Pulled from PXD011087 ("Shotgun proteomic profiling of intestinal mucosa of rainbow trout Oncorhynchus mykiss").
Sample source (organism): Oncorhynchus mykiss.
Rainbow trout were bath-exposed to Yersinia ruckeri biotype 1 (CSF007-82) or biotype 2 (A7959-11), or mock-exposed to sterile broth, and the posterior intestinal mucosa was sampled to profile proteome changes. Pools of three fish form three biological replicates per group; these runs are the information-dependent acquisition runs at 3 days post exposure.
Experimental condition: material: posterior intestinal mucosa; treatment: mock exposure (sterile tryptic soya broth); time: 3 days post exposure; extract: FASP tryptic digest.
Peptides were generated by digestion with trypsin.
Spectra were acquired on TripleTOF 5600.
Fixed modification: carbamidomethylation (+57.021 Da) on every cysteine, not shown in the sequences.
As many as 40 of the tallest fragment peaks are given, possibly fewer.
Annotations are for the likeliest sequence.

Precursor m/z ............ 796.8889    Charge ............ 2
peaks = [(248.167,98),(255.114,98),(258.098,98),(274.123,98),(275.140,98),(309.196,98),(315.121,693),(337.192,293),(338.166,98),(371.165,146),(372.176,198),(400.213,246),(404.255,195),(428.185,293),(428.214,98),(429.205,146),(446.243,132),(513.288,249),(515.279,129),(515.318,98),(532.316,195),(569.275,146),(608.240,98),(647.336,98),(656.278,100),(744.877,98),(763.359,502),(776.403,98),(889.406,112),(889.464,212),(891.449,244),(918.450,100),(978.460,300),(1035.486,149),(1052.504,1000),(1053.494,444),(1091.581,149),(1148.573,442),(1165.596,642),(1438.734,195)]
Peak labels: 248.17 (y2), 404.26 (y4), 532.32 (y5), 647.34 (y6), 1052.50 (y9), 1165.60 (y10), 1438.73 (y12), 315.12 (b3), 515.28 (y5-NH3), 1035.49 (y9-NH3), 1148.57 (y10-NH3)
Candidates, best first:
1. GPCIIYNQDQGVTK, probability 90%
Mods: only the fixed ones
Theoretical neutral mass: 1591.7664 Da
Precursor mass error: -2.0 ppm
Bond coverage: 8 of 13
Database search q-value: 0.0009
Precursor neutral mass: 1591.763 Da